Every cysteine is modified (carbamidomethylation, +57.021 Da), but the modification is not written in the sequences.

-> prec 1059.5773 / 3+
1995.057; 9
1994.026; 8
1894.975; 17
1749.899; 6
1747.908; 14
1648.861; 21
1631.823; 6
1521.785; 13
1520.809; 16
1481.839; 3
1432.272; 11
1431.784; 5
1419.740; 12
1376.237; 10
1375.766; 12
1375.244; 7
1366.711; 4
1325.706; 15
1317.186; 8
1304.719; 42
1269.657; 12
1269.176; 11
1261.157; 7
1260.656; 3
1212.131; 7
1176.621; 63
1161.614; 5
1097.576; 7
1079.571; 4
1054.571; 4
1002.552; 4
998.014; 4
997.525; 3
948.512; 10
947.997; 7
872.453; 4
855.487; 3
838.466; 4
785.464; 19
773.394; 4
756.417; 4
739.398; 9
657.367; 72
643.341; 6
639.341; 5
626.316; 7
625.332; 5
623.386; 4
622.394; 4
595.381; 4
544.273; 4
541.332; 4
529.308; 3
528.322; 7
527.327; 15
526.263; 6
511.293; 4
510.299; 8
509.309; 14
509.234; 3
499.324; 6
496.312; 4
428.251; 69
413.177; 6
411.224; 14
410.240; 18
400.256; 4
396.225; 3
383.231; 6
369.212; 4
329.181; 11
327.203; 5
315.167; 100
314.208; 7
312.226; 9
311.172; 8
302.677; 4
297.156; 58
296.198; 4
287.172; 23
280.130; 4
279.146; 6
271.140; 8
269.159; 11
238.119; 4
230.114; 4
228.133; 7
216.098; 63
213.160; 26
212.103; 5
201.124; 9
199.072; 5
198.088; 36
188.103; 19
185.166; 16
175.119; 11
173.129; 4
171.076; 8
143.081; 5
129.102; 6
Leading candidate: NTVLVLNTQSLVFVQTDKPMYKPGQTVR
Estimated probability: 0.99
Mods: none; Formula: C142H234N38O42S; Precursor error: +1.2 ppm; Explained intensity: 79%; Backbone bonds with an ion: 21 of 27; Source protein: Pregnancy zone protein (PZP, P20742); Position in protein: 117-144; Protein's organism: Homo sapiens
Ion assignments:
- 173.129: TV-CO internal
- 175.119: y1
- 185.166: VL-CO internal
- 188.103: a2
- 198.088: b2-H2O
- 199.072: b2-NH3
- 201.124: TV internal
- 212.103: TQ-H2O internal
- 213.160: VL internal
- 216.098: b2
- 228.133: LN internal
- 230.114: TQ internal
- 287.172: a3
- 296.198: TVL-H2O internal
- 297.156: b3-H2O
- 312.226: VLV internal
- 314.208: TVL internal
- 315.167: b3
- 327.203: VLN internal
- 329.181: y6^2+
- 400.256: a4
- 410.240: b4-H2O
- 411.224: b4-NH3
- 428.251: b4
- 499.324: a5
- 509.309: b5-H2O
- 510.299: b5-NH3
- 527.327: b5
- 622.394: b6-H2O
- 623.386: b6-NH3
- 657.367: y6
- 785.464: y7
- 838.466: b8-NH3
- 855.487: b8
- 947.997: y16^2+
- 948.512: y8
- 997.525: y17^2+
- 1079.571: y9
- 1097.576: y19^2+
- 1161.614: y20^2+
- 1176.621: y10
- 1212.131: y21^2+
- 1260.656: b22^2+
- 1261.157: b22^2+ 13C
- 1269.176: y22^2+
- 1304.719: y11
- 1317.186: y23-NH3^2+
- 1325.706: y23^2+
- 1366.711: y24-NH3^2+
- 1375.244: y24^2+
- 1419.740: y12
- 1431.784: y25^2+
- 1520.809: y13
- 1631.823: y14-NH3
- 1648.861: y14
- 1747.908: y15
- 1894.975: y16
- 1994.026: y17

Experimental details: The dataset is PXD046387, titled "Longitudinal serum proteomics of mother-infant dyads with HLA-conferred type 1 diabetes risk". Sample source (organism): Homo sapiens. Conditions of this sample: material: serum; clinical group: HLA-conferred type 1 diabetes risk; time: time of delivery. The protein sample was treated with trypsin for digestion. The spectra come from Q Exactive HF, and fragmentation was by HCD.